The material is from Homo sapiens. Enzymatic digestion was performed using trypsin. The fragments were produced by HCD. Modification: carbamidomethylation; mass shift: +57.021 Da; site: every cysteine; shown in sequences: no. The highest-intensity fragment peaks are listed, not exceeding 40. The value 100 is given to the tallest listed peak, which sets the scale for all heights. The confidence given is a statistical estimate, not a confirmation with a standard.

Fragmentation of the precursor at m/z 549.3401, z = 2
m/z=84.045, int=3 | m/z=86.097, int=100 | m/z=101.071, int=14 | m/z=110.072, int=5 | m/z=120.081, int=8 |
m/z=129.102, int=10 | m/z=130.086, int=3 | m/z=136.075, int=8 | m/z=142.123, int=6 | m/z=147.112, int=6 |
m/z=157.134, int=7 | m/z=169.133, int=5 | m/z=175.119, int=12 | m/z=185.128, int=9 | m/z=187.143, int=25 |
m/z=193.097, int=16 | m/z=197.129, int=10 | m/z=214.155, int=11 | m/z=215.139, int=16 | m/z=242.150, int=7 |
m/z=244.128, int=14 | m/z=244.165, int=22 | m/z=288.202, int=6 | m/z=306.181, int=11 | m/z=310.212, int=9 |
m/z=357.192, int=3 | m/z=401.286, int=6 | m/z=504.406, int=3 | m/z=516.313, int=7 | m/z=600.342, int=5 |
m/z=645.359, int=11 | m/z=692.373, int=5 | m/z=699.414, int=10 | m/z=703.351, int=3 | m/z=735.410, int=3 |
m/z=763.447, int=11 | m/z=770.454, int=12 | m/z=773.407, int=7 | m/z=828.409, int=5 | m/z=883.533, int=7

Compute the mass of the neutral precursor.
1096.666 Da, obtained as 2 × (m/z − 1.00728).

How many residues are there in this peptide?
The peptide has 10 residues.

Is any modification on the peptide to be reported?
None to report.

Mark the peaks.
86.097: imm. L/I, 129.102: y1-H2O, 130.086: y1-NH3, 147.112: y1, 157.134: internal LA-CO, 185.128: internal LA, 187.143: a2, 197.129: b2-H2O, 215.139: b2, 242.150: internal AVA, 244.165: y2, 310.212: b3-H2O, 357.192: internal VAW, 699.414: y6, 770.454: y7, 883.533: y8

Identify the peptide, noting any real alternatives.
LTLAVAWVPK
Probability correct: 0.99